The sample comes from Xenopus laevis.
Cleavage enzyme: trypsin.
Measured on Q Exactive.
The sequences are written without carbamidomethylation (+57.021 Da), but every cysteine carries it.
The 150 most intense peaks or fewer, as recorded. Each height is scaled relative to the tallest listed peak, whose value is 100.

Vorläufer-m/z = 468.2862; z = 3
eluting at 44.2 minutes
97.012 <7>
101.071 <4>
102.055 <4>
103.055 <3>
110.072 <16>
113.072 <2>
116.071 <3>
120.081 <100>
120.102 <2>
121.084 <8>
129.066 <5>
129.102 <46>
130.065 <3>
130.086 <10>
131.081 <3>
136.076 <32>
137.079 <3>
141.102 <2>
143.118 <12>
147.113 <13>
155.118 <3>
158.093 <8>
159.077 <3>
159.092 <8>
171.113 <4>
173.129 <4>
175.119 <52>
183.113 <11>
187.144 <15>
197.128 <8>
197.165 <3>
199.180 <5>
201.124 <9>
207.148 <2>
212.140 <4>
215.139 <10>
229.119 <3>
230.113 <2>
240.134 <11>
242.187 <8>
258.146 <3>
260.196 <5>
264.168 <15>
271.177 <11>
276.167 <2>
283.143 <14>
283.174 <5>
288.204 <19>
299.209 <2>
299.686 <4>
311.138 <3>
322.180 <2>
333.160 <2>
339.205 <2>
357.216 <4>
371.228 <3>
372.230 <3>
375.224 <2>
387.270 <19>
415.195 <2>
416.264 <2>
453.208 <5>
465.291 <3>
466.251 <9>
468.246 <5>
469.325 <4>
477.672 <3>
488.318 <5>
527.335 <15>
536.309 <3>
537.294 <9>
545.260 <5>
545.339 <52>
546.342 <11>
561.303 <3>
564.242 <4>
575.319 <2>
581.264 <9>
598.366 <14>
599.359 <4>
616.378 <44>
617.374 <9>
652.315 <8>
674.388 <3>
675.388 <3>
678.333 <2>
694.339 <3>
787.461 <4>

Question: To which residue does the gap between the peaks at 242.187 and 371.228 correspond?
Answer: Gap 129.041: glutamate (E), residue mass 129.043.

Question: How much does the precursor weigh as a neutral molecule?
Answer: Neutral mass = 3 × (m/z − 1.00728) = 1401.837 Da.

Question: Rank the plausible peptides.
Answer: LKEVFGIAGTVLR
Confidence in the match: high, 98%

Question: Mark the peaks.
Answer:
120.081	imm. F
175.119	y1
545.339	y5
616.378	y6
288.204	y2
387.270	y3
264.168	y5-H2O^2
527.335	y5-H2O
598.366	y6-H2O
143.118	internal GI-CO
546.342	y5 isotope
183.113	internal TV-H2O
271.177	y2-NH3
240.134	internal KE-H2O
201.124	internal TV
242.187	b2
121.084	imm. F isotope
158.093	y1-NH3
488.318	y4
129.066	internal AG
599.359	b5-H2O
101.071	internal AG-CO
171.113	internal GI
299.686	y6-H2O^2
787.461	b7
173.129	internal TV-CO
357.216	internal KEV
102.055	imm. E
371.228	b3
159.077	internal GT
229.119	internal EV
131.081	internal GT-CO
258.146	internal KE
674.388	b6
339.205	internal KEV-H2O
230.113	internal AGT

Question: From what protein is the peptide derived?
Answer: Heterogeneous nuclear ribonucleoprotein M isoform X1 (hnrnpm.L, A0A1L8HW32), residues 257 to 269 (not unique: other genes encoding it, 1).